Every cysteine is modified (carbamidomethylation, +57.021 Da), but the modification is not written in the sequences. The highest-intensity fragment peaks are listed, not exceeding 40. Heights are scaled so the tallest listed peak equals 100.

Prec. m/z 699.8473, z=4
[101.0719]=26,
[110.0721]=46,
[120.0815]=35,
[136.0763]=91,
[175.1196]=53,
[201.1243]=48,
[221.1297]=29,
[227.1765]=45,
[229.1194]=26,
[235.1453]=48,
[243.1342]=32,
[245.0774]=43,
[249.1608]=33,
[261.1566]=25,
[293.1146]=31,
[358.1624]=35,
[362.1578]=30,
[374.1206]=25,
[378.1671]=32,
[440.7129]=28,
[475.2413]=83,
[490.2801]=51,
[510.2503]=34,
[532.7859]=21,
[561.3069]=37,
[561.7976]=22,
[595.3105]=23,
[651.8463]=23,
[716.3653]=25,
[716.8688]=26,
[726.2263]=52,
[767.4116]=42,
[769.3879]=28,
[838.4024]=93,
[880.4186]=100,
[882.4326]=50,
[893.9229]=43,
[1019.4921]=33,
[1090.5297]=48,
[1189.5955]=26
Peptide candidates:
  DLVHTEGQLQN[Deamidated]EEIVAHDGSATYLR (prob. 0.85)
Elemental formula: C119H186N34O44; Share of listed intensity explained: 59%; Protein: Intraflagellar transport protein 25 homolog (IFT25, Q9Y547); Protein's organism: Homo sapiens; Stretches of unproven order: D1-L2, V3-Q8, L9-Q10, N11-E12, G19-L24
Fragment annotation:
[101.0719]=26 "Imm-Q",
[110.0721]=46 "Imm-H",
[120.0815]=35 "none",
[136.0763]=91 "Imm-Y",
[175.1196]=53 "y1",
[201.1243]=48 "a2",
[221.1297]=29 "none",
[227.1765]=45 "none",
[229.1194]=26 "b2",
[235.1453]=48 "none",
[243.1342]=32 "int EI",
[245.0774]=43 "int N[Deamidated]E",
[249.1608]=33 "none",
[261.1566]=25 "none",
[293.1146]=31 "none",
[358.1624]=35 "none",
[362.1578]=30 "none",
[374.1206]=25 "int N[Deamidated]EE",
[378.1671]=32 "none",
[440.7129]=28 "b8++",
[475.2413]=83 "none",
[490.2801]=51 "none",
[510.2503]=34 "y9++",
[532.7859]=21 "none",
[561.3069]=37 "none",
[561.7976]=22 "none",
[595.3105]=23 "none",
[651.8463]=23 "y12++",
[716.3653]=25 "y13++",
[716.8688]=26 "y13++ M+1",
[726.2263]=52 "none",
[767.4116]=42 "y7",
[769.3879]=28 "none",
[838.4024]=93 "y15++",
[880.4186]=100 "b8",
[882.4326]=50 "y8",
[893.9229]=43 "y16-NH3++",
[1019.4921]=33 "y9",
[1090.5297]=48 "y10",
[1189.5955]=26 "y11"

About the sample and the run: The material is from Homo sapiens. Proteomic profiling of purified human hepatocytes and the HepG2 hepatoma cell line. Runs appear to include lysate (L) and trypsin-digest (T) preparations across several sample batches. Experimental condition: method: Q Exactive, LC-MS/MS. Proteins were digested with trypsin. MS2 fragmentation method: HCD.